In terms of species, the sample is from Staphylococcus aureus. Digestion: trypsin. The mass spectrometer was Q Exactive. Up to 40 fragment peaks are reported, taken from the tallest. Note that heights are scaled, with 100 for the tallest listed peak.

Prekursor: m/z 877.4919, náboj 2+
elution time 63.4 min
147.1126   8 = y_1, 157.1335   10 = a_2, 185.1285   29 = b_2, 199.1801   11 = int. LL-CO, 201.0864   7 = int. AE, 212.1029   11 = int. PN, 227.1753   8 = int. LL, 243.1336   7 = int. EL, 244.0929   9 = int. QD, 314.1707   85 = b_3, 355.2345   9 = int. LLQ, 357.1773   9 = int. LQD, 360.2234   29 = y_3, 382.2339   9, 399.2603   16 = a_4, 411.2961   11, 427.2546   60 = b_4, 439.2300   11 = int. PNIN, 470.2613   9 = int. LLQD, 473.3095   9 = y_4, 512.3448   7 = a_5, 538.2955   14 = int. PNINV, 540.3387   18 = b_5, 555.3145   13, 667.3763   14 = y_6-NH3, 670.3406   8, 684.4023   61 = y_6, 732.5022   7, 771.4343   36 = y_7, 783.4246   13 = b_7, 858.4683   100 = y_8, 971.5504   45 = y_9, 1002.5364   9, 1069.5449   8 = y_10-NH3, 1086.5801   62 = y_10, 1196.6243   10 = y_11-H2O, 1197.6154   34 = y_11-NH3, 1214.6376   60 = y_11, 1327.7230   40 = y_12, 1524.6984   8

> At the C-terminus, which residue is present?
That is lysine (K).

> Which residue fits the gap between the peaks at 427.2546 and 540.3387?
The peaks are 113.0841 apart, matching leucine or isoleucine (L/I) with residue mass 113.0841.

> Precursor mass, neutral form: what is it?
1752.969 Da, where the mass equals 2 times (m/z − 1.00728).

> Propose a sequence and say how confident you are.
IAELLQDISSPNINVK
Confidence: almost certain, 99%

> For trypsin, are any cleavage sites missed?
Count: 0.

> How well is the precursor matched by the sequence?
Error in ppm: +4.0 (calculated m/z 877.4884).

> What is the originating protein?
Heat-inducible transcription repressor HrcA (hrcA, P68794), residues 260 to 275; it is shared, with other genes numbering 1.